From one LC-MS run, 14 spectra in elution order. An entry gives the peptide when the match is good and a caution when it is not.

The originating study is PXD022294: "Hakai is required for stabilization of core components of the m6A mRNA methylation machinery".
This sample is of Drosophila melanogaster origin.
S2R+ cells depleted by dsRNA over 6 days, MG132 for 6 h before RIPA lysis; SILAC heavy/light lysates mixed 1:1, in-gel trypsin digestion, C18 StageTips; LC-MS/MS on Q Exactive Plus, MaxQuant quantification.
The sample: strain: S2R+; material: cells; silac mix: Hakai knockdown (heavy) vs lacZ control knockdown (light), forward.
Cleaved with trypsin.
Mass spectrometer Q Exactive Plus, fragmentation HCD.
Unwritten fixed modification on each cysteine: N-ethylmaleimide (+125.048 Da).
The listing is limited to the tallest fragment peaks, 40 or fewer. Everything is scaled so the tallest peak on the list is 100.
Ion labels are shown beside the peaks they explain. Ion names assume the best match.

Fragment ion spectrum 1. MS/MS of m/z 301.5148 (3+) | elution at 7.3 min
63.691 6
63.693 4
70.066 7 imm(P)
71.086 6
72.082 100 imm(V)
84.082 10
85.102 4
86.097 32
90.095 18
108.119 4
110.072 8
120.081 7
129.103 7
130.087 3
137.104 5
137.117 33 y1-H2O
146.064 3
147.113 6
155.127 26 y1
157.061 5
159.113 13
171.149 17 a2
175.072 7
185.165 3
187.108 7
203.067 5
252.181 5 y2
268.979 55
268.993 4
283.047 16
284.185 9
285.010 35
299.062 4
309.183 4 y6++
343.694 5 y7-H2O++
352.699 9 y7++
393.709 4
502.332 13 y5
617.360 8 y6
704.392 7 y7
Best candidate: VVSDGGK(+8)PK(+8)
How sure: confident, 99%
Error: +2.4 ppm | Intensity explained: 44% | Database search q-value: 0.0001 | Precursor neutral mass: 901.523 Da

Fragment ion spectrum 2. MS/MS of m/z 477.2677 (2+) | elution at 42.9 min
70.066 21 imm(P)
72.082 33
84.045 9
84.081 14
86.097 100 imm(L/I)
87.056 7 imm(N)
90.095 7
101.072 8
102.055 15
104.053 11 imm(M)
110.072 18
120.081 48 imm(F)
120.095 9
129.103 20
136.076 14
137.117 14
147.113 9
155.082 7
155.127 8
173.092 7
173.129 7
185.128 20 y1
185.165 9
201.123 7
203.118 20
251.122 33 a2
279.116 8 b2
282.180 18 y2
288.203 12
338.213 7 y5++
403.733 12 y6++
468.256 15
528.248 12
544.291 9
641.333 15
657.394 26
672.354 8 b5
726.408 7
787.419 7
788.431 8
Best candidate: FMNLR(+10)PR(+10)
How sure: possible, 45%
Precursor neutral mass: 952.521 Da

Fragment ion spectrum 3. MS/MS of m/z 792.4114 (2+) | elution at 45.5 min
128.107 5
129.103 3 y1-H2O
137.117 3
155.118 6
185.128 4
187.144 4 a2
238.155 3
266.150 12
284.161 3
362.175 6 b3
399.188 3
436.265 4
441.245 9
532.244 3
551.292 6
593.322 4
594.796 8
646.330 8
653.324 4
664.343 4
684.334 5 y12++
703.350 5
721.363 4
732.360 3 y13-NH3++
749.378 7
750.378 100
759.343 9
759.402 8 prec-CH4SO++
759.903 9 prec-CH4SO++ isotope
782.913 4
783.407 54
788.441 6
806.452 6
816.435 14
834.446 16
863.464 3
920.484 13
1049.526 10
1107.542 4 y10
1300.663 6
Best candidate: TIM(ox)ISNISSSDRNK as its M+2 isotope
How sure: possible, 45%
Precursor neutral mass: 1582.808 Da (M+2 peak)

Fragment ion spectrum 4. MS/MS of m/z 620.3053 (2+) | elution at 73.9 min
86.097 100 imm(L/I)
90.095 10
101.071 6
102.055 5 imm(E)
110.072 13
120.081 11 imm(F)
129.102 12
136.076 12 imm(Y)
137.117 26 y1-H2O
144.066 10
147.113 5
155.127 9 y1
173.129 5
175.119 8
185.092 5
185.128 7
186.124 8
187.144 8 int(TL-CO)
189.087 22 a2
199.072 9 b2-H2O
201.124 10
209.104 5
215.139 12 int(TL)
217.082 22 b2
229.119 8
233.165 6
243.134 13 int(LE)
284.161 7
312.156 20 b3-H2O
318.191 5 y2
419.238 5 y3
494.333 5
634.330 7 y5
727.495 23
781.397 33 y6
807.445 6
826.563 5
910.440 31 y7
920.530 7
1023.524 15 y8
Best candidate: DTLEFNTTYK(+8)
How sure: confident, 99%
Error: +4.0 ppm | Intensity explained: 68% | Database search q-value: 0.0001 | Protein's organism: Drosophila melanogaster | Precursor neutral mass: 1238.596 Da

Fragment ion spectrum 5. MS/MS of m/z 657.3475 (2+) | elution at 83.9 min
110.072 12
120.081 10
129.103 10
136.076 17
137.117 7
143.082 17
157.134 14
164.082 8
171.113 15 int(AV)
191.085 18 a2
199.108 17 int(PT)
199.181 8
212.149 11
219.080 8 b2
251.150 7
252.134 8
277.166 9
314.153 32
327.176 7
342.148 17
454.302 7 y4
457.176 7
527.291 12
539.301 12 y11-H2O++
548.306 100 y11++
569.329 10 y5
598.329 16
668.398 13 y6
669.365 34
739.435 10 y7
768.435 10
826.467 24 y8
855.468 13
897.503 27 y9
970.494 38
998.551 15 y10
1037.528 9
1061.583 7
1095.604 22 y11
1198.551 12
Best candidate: SMPTASAVDLVGR(+10)
How sure: probable, 90%
Error: +9.1 ppm | Intensity explained: 46% | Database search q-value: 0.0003 | Protein's organism: Drosophila melanogaster | Precursor neutral mass: 1312.680 Da

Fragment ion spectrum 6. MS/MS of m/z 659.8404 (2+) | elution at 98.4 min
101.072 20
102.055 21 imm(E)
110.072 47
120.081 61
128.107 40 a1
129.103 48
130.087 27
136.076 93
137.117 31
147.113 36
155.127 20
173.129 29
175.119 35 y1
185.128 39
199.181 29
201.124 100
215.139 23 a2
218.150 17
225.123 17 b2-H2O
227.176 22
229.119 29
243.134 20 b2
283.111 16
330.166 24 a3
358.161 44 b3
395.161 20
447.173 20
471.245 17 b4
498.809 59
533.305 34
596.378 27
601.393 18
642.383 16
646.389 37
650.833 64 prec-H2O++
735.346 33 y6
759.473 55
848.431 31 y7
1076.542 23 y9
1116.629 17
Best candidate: (ac)-LSDLLDEGMKR
How sure: likely, 75%
Precursor neutral mass: 1317.666 Da

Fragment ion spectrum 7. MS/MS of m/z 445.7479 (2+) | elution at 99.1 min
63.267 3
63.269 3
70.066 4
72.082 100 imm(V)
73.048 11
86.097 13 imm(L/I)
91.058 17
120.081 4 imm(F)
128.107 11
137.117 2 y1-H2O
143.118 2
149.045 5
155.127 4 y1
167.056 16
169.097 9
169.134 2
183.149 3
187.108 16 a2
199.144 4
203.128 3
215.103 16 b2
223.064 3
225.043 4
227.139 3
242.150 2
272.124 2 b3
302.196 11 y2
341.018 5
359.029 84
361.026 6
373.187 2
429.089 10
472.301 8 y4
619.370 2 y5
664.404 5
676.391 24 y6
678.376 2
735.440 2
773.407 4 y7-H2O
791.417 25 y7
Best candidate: VDGFGLFK(+8)
How sure: confident, 99%
Error: +2.6 ppm | Intensity explained: 51% | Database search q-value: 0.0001 | Protein's organism: Drosophila melanogaster | Precursor neutral mass: 889.481 Da

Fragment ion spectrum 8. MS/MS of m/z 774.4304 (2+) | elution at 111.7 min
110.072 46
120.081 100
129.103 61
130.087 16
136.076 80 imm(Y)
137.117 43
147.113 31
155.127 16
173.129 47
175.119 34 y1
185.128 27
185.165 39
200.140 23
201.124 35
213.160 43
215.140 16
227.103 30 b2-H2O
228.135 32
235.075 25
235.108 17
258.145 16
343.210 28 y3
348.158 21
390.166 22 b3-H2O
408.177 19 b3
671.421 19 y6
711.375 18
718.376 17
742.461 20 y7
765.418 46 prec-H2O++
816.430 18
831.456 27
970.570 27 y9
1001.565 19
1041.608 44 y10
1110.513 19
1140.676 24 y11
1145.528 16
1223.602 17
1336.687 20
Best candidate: (ac)-TTYVADLASLKPAR
How sure: likely, 80%
Precursor neutral mass: 1546.846 Da

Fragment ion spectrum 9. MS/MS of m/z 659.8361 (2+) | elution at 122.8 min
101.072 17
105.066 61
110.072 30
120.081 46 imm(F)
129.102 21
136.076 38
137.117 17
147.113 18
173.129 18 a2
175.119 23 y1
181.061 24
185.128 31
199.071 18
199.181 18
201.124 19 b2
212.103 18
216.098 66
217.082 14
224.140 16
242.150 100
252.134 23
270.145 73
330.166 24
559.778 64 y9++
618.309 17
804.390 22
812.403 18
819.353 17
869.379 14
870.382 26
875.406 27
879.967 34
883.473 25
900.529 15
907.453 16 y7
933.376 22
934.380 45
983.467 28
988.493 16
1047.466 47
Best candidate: LSPNLQ(deam)DFLDR
How sure: unlikely, 30%
Precursor neutral mass: 1317.658 Da

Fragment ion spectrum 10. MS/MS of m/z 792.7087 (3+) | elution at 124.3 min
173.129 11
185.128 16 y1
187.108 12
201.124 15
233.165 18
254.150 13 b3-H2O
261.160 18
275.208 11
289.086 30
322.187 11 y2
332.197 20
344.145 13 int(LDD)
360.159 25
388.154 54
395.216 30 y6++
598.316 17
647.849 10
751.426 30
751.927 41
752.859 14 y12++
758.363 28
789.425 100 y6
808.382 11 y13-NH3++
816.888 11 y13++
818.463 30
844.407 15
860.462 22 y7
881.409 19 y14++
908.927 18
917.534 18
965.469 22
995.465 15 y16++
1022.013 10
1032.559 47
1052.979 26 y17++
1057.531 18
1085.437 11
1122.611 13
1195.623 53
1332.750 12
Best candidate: ASLDDLEQSTCDLAPQLEHR(+10)
How sure: probable, 90%
Error: +4.4 ppm | Intensity explained: 33% | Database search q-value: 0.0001 | Protein's organism: Drosophila melanogaster | Precursor neutral mass: 2375.104 Da

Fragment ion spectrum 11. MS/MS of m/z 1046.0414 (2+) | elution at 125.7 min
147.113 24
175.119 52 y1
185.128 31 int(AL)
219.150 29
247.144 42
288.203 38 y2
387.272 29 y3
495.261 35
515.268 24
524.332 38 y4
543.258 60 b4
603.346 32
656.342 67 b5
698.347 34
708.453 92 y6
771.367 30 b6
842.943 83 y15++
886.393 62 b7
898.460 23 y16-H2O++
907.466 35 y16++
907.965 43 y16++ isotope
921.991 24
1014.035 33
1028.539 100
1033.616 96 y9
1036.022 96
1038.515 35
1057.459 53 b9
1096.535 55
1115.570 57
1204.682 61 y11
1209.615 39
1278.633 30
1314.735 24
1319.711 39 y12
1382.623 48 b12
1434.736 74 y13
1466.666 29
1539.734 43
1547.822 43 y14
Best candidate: YLEHLDDGNPLDALHVLR as its M+1 isotope
How sure: confident, 99%
Intensity explained: 58% | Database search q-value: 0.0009 | Protein's organism: Drosophila melanogaster | Precursor neutral mass: 2090.068 Da (M+1 peak)

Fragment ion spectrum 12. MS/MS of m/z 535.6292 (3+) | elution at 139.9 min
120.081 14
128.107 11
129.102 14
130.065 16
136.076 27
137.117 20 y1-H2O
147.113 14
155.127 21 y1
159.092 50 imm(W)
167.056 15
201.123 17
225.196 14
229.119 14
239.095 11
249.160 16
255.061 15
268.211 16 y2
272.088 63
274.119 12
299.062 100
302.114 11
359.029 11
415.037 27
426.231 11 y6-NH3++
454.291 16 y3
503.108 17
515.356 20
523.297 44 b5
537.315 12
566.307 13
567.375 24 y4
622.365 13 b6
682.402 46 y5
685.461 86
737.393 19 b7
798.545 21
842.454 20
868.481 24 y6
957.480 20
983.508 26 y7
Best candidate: DK(+8)LSAVDWDLWLK(+8)
How sure: confident, 98%
Error: +4.8 ppm | Intensity explained: 34% | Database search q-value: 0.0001 | Precursor neutral mass: 1603.866 Da

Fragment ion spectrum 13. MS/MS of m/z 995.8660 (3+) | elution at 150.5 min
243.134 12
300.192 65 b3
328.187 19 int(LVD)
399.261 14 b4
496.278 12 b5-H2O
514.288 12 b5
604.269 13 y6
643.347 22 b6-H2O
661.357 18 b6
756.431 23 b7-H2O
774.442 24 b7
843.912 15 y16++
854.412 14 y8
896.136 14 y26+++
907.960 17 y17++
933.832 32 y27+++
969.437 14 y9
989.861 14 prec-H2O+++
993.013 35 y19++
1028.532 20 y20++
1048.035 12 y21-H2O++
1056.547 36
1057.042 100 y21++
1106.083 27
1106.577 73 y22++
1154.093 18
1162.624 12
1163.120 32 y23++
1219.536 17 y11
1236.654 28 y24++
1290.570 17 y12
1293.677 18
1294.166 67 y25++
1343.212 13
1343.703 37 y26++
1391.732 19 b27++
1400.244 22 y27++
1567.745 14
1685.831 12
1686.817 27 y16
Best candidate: SVLVDFLVGAGIKPVSIASYN(deam)HLGNNDGK
How sure: confident, 98%
Error: +5.2 ppm | Intensity explained: 84% | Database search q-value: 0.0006 | Protein's organism: Drosophila melanogaster | Precursor neutral mass: 2984.576 Da

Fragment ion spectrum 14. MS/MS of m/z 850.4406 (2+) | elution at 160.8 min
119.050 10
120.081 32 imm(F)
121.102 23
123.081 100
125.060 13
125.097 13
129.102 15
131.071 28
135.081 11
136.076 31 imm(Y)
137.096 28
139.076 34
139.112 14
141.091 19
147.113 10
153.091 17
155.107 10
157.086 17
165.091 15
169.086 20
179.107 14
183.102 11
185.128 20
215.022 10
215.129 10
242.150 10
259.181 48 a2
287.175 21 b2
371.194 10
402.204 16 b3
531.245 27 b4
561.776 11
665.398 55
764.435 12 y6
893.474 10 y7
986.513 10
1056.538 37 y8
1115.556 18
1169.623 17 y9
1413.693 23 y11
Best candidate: (+26)-FLDEIYELESFLR
How sure: likely, 80%
Precursor neutral mass: 1698.867 Da